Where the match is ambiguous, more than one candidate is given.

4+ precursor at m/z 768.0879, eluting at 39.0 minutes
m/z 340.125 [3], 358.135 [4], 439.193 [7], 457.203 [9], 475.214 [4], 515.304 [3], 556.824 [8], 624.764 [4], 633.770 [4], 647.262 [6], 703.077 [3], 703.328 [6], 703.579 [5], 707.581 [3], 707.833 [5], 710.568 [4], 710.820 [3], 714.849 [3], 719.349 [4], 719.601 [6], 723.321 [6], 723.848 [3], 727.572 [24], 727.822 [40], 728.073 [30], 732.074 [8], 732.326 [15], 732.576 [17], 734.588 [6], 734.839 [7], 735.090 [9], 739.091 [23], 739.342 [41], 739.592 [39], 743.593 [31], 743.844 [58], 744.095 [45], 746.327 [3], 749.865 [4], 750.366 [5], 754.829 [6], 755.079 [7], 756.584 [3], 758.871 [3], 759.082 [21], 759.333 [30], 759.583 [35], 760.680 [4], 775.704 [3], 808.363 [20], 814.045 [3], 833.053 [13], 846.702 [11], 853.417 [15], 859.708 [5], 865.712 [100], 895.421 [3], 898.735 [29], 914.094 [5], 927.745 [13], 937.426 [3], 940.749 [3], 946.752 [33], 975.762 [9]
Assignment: SGSGSVGN(+0.98)GSSRYS(+79.97)PSQNS(+79.97)PIHHIPSRR, probability 0.55
Neutral mass: 3068.322 Da
Annotated peaks:
m/z 340.125 [3] (none), 358.135 [4] (b5-H2O), 439.193 [7] (none), 457.203 [9] (b6-H2O), 475.214 [4] (b6), 515.304 [3] (y4), 556.824 [8] (y9^2), 624.764 [4] (none), 633.770 [4] (b14-H3PO4^2), 647.262 [6] (b8), 703.077 [3] (none), 703.328 [6] (none), 703.579 [5] (none), 707.581 [3] (none), 707.833 [5] (none), 710.568 [4] (none), 710.820 [3] (none), 714.849 [3] (none), 719.349 [4] (none), 719.601 [6] (none), 723.321 [6] (none), 723.848 [3] (none), 727.572 [24] (none), 727.822 [40] (none), 728.073 [30] (none), 732.074 [8] (y26^4), 732.326 [15] (y26^4 isotope), 732.576 [17] (y26^4 2nd isotope), 734.588 [6] (none), 734.839 [7] (none), 735.090 [9] (none), 739.091 [23] (none), 739.342 [41] (none), 739.592 [39] (none), 743.593 [31] (precursor-H3PO4^4), 743.844 [58] (precursor-H3PO4^4 isotope), 744.095 [45] (precursor-H3PO4^4 2nd isotope), 746.327 [3] (y27^4), 749.865 [4] (none), 750.366 [5] (none), 754.829 [6] (none), 755.079 [7] (none), 756.584 [3] (none), 758.871 [3] (none), 759.082 [21] (none), 759.333 [30] (none), 759.583 [35] (none), 760.680 [4] (none), 775.704 [3] (none), 808.363 [20] (y20^3), 814.045 [3] (none), 833.053 [13] (none), 846.702 [11] (y21^3), 853.417 [15] (y14^2), 859.708 [5] (none), 865.712 [100] (y22^3), 895.421 [3] (none), 898.735 [29] (y23^3), 914.094 [5] (none), 927.745 [13] (y24^3), 937.426 [3] (none), 940.749 [3] (none), 946.752 [33] (y25^3), 975.762 [9] (y26^3)

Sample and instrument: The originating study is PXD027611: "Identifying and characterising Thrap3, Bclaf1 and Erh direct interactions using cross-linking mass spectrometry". Taxonomy: Mus musculus. The sample: strain: mouse embryonic stem cells; material: nuclear extract; treatment: DSSO cross-linking; extract: anti-ARID1A immunoprecipitation, high-pH reversed-phase fractionated. Peptides were generated by digestion with trypsin. The instrument was Orbitrap Fusion Lumos, and the fragmentation method was CID.